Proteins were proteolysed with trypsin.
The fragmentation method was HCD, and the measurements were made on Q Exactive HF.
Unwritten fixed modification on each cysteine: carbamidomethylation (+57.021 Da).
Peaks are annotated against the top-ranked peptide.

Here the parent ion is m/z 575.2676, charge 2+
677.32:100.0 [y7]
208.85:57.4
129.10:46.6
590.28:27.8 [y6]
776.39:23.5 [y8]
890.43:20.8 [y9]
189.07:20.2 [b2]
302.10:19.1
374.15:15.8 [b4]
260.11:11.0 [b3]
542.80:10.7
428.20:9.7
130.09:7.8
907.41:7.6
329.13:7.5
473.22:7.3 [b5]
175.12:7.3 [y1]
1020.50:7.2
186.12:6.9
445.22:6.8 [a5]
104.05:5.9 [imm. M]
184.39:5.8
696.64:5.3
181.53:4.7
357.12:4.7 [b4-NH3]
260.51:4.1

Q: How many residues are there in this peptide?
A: Peptide length = 12 residues.

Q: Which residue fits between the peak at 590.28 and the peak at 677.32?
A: The gap comes to 87.04. The residue that fits is serine (S), residue mass 87.03.

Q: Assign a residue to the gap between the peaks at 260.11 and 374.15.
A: The residue matching the gap of 114.04 is asparagine (N), residue mass 114.04.

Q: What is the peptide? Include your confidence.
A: MGANVSGAGTER
ID confidence: confident, 99%

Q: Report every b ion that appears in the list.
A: b2, b3, b4 and b5.